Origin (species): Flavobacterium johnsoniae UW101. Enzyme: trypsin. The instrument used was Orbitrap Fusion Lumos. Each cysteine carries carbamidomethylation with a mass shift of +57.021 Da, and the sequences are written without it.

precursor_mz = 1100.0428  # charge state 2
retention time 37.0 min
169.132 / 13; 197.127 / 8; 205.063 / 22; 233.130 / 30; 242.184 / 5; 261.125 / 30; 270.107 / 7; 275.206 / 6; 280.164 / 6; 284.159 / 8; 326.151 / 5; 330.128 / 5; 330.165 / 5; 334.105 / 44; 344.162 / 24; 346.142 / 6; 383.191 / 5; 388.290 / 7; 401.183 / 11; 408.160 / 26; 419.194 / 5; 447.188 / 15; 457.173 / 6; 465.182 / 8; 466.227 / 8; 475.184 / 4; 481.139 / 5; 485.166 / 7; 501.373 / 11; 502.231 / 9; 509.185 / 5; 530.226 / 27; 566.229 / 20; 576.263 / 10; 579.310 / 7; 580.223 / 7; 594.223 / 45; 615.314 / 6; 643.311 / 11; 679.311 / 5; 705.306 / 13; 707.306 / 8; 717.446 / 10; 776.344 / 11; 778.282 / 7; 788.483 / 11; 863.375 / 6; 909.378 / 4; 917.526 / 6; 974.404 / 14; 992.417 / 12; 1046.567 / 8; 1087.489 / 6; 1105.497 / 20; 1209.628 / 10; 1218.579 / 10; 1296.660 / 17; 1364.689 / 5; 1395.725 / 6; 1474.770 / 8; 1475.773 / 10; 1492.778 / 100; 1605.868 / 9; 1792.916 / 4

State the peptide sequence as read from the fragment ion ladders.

Neutral mass 2198.071 Da (precursor m/z 1100.0428, 2+).

Take water plus a proton (19.018) as the start and read the y series from the C-terminus:
y2 275.206: +256.188 = a mass that would fit K + K
y3 388.290: +113.084 = L/I
y4 501.373: +113.083 = L/I
y6 717.446: +216.073 = a mass that would fit D + T, or E + S
y7 788.483: +71.037 = A
y8 917.526: +129.043 = E
y9 1046.567: +129.041 = E
y10 1209.628: +163.061 = Y
y11 1296.660: +87.032 = S
y12 1395.725: +99.065 = V
y13 1492.778: +97.053 = P
y14 1605.868: +113.090 = L/I
What is left from the last y ion to MH+: 593.21 = residues left unassigned

The b-ion series, read from the N-terminus, with a start of 1.007 (one proton):
b2 261.125: +260.118 = a mass that would fit L/I + M(+15.99), or P + Y
b3 408.160: +147.035 = M(+15.99)
b4 465.182: +57.022 = G
b5 594.223: +129.041 = E
b6 707.306: +113.083 = L/I

So far the sequence reads <gap 260.118>M(+15.99)GELPVSYEEA<gap 216.073>LL<gap 256.188>, with masses in place of the unread parts. Mass does not tell L from I, so L stands for either.

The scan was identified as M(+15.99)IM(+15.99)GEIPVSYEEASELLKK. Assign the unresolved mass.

260.118 Da is M(+15.99)I, whose residues add up to 260.119.
216.073 Da is SE, whose residues add up to 216.075.
256.188 Da is KK, whose residues add up to 256.190.
Whole peptide: calculated 2198.085 Da, measured 2198.071.

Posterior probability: 99%
Labelled peaks:
y2	275.206
y3	388.290
y4	501.373
y6	717.446
y7	788.483
y8	917.526
y9	1046.567
y10	1209.628
y11	1296.660
y12	1395.725
y13	1492.778
y14	1605.868
b2	261.125
b3	408.160
b4	465.182
b5	594.223
b6	707.306
y13-H2O	1474.770
b2-CH4SO	197.127
b3-CH4SO	344.162
b4-CH4SO	401.183
b5-CH4SO	530.226
b6-CH4SO	643.311
a2	233.130
a5	566.229
a6	679.311
int M(+15.99)G	205.063
int LK	242.184
int PVS	284.159
int EEA	330.128
int SEL	330.165
int M(+15.99)GE	334.105
int IM(+15.99)GE	447.188
int SYEE	509.185
int PVSYE	576.263
int PVSYEE	705.306
y13-H2O 13C	1475.773